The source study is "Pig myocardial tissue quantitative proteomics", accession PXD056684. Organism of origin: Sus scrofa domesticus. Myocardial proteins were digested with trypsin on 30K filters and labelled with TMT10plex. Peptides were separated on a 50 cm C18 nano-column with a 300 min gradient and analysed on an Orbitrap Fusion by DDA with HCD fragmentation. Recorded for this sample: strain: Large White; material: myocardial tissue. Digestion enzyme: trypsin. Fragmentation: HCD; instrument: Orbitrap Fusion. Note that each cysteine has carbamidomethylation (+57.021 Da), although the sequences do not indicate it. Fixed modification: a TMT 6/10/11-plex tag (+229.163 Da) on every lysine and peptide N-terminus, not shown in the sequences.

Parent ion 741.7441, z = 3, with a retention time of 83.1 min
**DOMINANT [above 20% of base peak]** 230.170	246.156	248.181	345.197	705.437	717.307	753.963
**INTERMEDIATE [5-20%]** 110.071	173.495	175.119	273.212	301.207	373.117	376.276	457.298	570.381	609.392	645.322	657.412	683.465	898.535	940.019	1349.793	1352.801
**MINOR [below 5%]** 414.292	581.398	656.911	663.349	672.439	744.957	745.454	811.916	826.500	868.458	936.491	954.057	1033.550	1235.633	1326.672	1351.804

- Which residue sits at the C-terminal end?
  That is arginine (R).

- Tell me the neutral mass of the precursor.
  It is 2222.210 Da, since (m/z − 1.00728) × 3 gives that value.

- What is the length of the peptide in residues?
  Its length is 16 residues.

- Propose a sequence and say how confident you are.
  DPCDPPGKPEAIIVTR (prob. 99%)

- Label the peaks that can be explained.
  175.119 [y1]; 230.170 [tag ion]; 301.207 [y5^2+]; 345.197 [b1]; 373.117 [internal PCD]; 609.392 [internal PPGK]; 656.911 [y10^2+]; 657.412 [y10^2+ iso1]; 663.349 [b8^2+]; 672.439 [y6]; 705.437 [y11^2+]; 717.307 [b4]; 744.957 [y12-H2O^2+]; 745.454 [y12-NH3^2+]; 753.963 [y12^2+]; 811.916 [b11^2+]; 868.458 [b12^2+]; 898.535 [y8]; 940.019 [y15^2+]